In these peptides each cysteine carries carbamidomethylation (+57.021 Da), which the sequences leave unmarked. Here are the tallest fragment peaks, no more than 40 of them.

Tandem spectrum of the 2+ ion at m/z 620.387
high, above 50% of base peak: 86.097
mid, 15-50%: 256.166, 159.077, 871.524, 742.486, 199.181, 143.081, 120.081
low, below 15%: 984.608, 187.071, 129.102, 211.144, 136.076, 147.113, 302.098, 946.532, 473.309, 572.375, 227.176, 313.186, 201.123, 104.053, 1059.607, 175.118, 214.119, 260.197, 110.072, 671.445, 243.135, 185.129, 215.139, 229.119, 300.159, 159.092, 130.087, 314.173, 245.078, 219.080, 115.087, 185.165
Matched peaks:
147.113 → y1
260.197 → y2
473.309 → y4
572.375 → y5
671.445 → y6
742.486 → y7
871.524 → y8
984.608 → y9
143.081 → b2
256.166 → b3
129.102 → y1-H2O
130.087 → y1-NH3
115.087 → a2
185.129 → int AL
199.181 → int LL-CO
214.119 → int VN
215.139 → int LE-CO
227.176 → int LL
243.135 → int LE
313.186 → int VVN
314.173 → int LEA
86.097 → immonium L/I
Top candidate: AALLEAVVNVIK
Certainty: 99%
Molecular formula: C57H102N14O16
Monoisotopic mass: 1238.7598 Da
Explained intensity: 66%
Protein: (S)-3-amino-2-methylpropionate transaminase (DPMN_032975, A0A9D4RIS5)
Organism: Dreissena polymorpha
Measured neutral mass: 1238.759 Da
Stretches of unproven order: N9-V10

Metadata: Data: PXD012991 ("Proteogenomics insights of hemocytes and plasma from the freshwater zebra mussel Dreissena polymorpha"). The analysed material came from Dreissena polymorpha. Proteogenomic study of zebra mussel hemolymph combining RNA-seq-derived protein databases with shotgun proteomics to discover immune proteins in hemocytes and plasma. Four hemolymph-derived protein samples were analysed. Digestion was done with trypsin. Note that the instrument was Q Exactive.